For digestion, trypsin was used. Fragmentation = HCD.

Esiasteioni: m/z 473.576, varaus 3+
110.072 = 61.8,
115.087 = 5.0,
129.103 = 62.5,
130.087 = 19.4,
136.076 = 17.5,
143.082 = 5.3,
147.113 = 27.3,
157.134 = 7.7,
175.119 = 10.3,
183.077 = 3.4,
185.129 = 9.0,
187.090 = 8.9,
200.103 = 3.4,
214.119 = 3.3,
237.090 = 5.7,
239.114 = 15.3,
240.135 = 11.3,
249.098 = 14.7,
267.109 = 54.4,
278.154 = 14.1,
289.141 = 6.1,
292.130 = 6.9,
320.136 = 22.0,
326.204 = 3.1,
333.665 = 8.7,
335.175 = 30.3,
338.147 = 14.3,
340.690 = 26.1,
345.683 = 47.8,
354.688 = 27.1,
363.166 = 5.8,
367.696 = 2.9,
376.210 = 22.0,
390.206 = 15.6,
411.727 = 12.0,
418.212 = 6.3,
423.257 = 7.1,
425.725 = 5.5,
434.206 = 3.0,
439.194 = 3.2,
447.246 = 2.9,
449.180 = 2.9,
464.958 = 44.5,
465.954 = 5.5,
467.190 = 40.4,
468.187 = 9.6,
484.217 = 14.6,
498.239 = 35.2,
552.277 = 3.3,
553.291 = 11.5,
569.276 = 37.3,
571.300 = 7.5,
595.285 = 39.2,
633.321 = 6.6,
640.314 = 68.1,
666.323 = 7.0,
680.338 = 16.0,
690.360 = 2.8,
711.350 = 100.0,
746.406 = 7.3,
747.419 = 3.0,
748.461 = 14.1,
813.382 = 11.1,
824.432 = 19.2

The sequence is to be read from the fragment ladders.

Precursor: m/z 473.576; charge: 3+; neutral mass: 1417.706 Da.

Series: y; read from: C-terminus; start: water plus a proton (19.018):
y1 147.113: +128.095 = K
y2 278.154: +131.041 = M
y3 335.175: +57.021 = G
y4 498.239: +163.064 = Y
y5 569.276: +71.037 = A
y6 640.314: +71.038 = A
y7 711.350: +71.036 = A
y8 824.432: +113.082 = L/I
What is left from the last y ion to MH+: 594.28 = a gap of unknown composition

b series read N-terminus first; origin at a proton (1.007):
b2 267.109: +266.102 = perhaps E + H (order unknown)
b3 338.147: +71.038 = A
b4 467.190: +129.043 = E
b5 595.285: +128.095 = K

Putting the steps together: {266.102}AEKLAAAYGMK. This is not a full sequence. L = Leu or Ile.

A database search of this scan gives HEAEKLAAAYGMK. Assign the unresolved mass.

- HE: calculated 266.102, observed 266.102
The whole peptide comes to 1417.702 Da, against 1417.706 measured.

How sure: 99%
Fragment matches:
m/z 711.350: y7
m/z 640.314: y6
m/z 129.103: y1-H2O
m/z 110.072: H immonium
m/z 267.109: b2
m/z 345.683: b6-H2O^2
m/z 467.190: b4
m/z 595.285: b5
m/z 569.276: y5
m/z 498.239: y4
m/z 335.175: y3
m/z 147.113: y1
m/z 354.688: b6^2
m/z 320.136: b3-H2O
m/z 130.087: y1-NH3
m/z 824.432: y8
m/z 136.076: Y immonium
m/z 390.206: b7^2
m/z 239.114: a2
m/z 249.098: b2-H2O
m/z 338.147: b3
m/z 278.154: y2
m/z 185.129: internal LA
m/z 157.134: internal LA-CO
m/z 292.130: internal AYG
m/z 289.141: b5-H2O^2
m/z 363.166: internal AAYG
m/z 425.725: b8^2
m/z 143.082: internal AA
m/z 115.087: internal AA-CO
m/z 214.119: internal AAA
m/z 439.194: a4
m/z 449.180: b4-H2O
m/z 690.360: b6-H2O